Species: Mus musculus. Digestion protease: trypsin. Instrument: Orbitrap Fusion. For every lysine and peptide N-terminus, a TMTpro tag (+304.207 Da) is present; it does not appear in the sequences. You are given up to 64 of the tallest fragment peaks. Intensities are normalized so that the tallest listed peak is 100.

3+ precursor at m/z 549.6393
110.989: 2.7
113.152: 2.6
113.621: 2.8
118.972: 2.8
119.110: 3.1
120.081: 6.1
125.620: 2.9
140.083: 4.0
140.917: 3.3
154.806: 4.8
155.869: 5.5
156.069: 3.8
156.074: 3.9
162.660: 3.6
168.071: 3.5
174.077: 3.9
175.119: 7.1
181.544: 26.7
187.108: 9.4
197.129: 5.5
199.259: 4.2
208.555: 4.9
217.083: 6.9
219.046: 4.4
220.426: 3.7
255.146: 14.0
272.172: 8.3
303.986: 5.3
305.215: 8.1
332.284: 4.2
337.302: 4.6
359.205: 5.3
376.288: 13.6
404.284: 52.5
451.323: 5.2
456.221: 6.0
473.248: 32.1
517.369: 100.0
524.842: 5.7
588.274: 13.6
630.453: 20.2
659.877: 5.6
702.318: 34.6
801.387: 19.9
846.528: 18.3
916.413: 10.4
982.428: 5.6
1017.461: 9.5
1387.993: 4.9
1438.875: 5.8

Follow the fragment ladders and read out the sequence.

The precursor at m/z 549.6393 with charge 3+ has a neutral mass of 1645.896 Da.

y ladder (C-terminus first), start = water + proton (19.018):
y1 175.119: +156.101 = R
y2 272.172: +97.053 = P
y3 359.205: +87.033 = S
y4 473.248: +114.043 = N
y5 588.274: +115.026 = D
y6 702.318: +114.044 = N
y7 801.387: +99.069 = V
y8 916.413: +115.026 = D
y9 1017.461: +101.048 = T
Going from the last y ion to the whole peptide (MH+): 629.44 = an unresolved gap

b series, reading in from the N-terminus, initial value a proton (1.007):
b1 404.284: +403.277 = V with the terminal +304.21
b2 517.369: +113.085 = L/I
b3 630.453: +113.084 = L/I
b5 846.528: +216.075 = a gap consistent with C + L/I, or D + T, or E + S

The sequence assigned to this spectrum is VLITDVNDNSPR, and its computed mass is 1645.896 Da. Telling L from I takes more than these masses.

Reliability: very strong, 99%
Assignments: 175.119 [y1], 217.083 [int TD], 255.146 [y2-NH3], 272.172 [y2], 305.215 [intact tag], 359.205 [y3], 376.288 [a1], 404.284 [b1], 456.221 [y4-NH3], 473.248 [y4], 517.369 [b2], 588.274 [y5], 630.453 [b3], 702.318 [y6], 801.387 [y7], 846.528 [b5], 916.413 [y8], 1017.461 [y9]